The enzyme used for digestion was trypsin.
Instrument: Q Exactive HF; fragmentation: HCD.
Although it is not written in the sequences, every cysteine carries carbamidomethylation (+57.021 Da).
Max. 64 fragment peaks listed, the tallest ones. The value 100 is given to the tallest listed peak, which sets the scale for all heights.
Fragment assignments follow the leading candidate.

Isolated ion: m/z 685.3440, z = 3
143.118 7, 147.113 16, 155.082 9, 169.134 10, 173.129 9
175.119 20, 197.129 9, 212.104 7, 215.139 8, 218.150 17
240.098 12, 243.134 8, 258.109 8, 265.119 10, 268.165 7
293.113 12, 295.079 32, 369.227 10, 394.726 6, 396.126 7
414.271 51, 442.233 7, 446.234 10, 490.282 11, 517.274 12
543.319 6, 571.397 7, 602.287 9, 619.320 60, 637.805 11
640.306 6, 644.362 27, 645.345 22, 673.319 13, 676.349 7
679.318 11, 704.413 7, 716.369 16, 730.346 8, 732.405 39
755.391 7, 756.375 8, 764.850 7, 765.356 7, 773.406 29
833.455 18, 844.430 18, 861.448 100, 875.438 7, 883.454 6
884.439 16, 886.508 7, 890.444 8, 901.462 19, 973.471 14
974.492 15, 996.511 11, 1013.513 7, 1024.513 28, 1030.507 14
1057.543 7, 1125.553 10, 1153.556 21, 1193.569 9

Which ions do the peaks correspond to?
147.113 (y1 +K) | 218.150 (y2 +A) | 414.271 (y4 +PV) | 543.319 (y5 +E) | 644.362 (y6 +T) | 773.406 (y7 +E) | 901.462 (y8 +Q) | 1030.507 (y9 +E) | 1193.569 (y10 +Y) | 490.282 (b4) | 619.320 (b5 +E) | 732.405 (b6 +I) | 861.448 (b7 +E) | 1024.513 (b8 +Y) | 1153.556 (b9 +E) | 755.391 (y7-H2O) | 756.375 (y7-NH3) | 883.454 (y8-H2O) | 884.439 (y8-NH3) | 442.233 (y8-H2O^2+) | 704.413 (a6) | 833.455 (a7) | 996.511 (a8) | 1125.553 (a9) | 169.134 (PV-CO internal) | 197.129 (PV internal) | 215.139 (EI-CO internal) | 240.098 (EQ-H2O internal) | 243.134 (EI internal) | 258.109 (EQ internal) | 265.119 (EY-CO internal) | 268.165 (PVA internal) | 293.113 (EY internal)

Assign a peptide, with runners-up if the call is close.
RAYVEIEYEQETEPVAK, 0.99

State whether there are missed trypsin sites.
1, located after R1.

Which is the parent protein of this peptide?
Protein MAK16 homolog (MAK16, Q9BXY0), residues 280 to 296.

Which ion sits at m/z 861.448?
m/z 861.448 = b7; the first 7 residues (RAYVEIE), charge 1+.

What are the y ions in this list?
y1, y2, y4, y5, y6, y7, y8, y9 and y10.